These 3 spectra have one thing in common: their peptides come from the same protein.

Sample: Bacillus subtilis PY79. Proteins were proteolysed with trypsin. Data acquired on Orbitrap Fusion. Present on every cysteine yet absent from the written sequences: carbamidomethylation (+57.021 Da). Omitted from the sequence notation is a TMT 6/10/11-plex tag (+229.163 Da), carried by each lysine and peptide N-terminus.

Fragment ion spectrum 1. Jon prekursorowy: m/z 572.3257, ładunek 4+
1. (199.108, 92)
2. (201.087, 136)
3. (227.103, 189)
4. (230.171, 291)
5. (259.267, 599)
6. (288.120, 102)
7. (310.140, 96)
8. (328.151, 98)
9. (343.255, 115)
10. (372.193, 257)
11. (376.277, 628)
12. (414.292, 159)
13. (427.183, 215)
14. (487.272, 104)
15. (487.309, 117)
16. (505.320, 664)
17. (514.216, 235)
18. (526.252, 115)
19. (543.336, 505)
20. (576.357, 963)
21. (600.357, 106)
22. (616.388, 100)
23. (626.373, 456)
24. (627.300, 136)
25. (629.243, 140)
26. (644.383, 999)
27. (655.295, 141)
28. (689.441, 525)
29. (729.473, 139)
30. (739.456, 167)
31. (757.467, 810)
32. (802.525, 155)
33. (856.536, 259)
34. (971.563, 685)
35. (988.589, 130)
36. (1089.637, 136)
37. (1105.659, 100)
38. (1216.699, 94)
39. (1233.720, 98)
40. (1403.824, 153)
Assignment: LAETLVDPETGEILAEK
Conf.: 99%
Peak identities:
mz,ion
644.383,b4
576.357,y3
757.467,b5
971.563,b7
505.320,y2
376.277,y1
689.441,y4
543.336,b3
626.373,b4-H2O
230.171,whole tag
856.536,b6
514.216,int. PETGE
227.103,int. PE
739.456,b5-H2O
414.292,b2
802.525,y5
729.473,a5
201.087,int. AE
627.300,int. PETGEI
1089.637,y8
988.589,y7
487.309,y2-H2O
343.255,b1
288.120,int. ETG
616.388,a4
328.151,int. PET
310.140,int. PET-H2O
199.108,int. PE-CO

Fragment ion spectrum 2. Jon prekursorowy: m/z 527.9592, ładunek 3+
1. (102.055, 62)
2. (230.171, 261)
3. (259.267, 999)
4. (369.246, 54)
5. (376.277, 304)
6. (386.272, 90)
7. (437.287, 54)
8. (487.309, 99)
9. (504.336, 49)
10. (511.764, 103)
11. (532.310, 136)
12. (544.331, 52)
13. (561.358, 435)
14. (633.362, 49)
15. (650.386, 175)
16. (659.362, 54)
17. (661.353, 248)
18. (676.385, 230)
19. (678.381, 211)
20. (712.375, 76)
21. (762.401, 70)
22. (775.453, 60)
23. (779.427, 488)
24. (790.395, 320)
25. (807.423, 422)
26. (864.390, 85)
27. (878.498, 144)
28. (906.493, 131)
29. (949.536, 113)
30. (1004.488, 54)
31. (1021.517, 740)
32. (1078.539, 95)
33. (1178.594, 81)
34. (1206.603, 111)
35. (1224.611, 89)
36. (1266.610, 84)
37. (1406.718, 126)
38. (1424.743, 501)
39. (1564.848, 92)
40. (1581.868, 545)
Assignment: RYEEVDGQK
Conf.: 99%
Peak identities:
mz,ion
1021.517,b6
1581.868,prec
779.427,a4
561.358,y3
807.423,b4
790.395,b4-NH3
376.277,y1
230.171,whole tag
661.353,b3-NH3
676.385,y4
678.381,b3
650.386,a3
878.498,a5
532.310,b2-NH3
906.493,b5
1206.603,b8
487.309,y2-NH3
1078.539,b7
386.272,b1
1178.594,y8-H2O
102.055,imm E
775.453,y5
1004.488,b6-NH3
659.362,y4-NH3
544.331,y3-NH3
504.336,y2

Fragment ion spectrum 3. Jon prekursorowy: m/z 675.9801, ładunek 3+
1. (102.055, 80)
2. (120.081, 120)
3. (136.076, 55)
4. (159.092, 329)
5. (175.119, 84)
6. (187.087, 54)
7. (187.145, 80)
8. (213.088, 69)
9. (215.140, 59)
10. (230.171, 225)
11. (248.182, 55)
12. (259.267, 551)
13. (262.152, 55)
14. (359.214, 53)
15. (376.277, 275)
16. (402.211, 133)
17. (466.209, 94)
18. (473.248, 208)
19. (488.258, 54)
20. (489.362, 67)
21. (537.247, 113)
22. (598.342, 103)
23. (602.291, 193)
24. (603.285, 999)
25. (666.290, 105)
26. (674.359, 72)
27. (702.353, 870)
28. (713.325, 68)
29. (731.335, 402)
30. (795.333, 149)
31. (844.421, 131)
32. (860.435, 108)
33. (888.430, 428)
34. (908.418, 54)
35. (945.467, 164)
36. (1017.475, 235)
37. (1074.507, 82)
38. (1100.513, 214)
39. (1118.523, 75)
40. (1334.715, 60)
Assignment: EEDVWETLEEAGM[+15.9949]SR
Conf.: 99%
Peak identities:
mz,ion
603.285,b3
702.353,b4
888.430,b5
731.335,y7-CH4SO
159.092,imm W
1017.475,b6
230.171,whole tag
1100.513,b7-H2O
473.248,y5-CH4SO
602.291,y6-CH4SO
945.467,y9-CH4SO
795.333,y7
402.211,y4-CH4SO
844.421,y8-CH4SO
537.247,y5
860.435,a5
666.290,y6
466.209,y4
175.119,y1
1074.507,y10-CH4SO
187.145,int. TL-CO
102.055,imm E
1118.523,b7
674.359,a4
215.140,int. TL
262.152,y2
488.258,b2
908.418,y8
359.214,b1

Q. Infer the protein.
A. DNA-directed RNA polymerase subunit beta (rpoB, P37870).

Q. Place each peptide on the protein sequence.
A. LAETLVDPETGEILAEK (290-306), RYEEVDGQK (694-702), EEDVWETLEEAGMSR (997-1011).

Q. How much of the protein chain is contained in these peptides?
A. The coverage comes to 41 of 1193 residues, or 3%.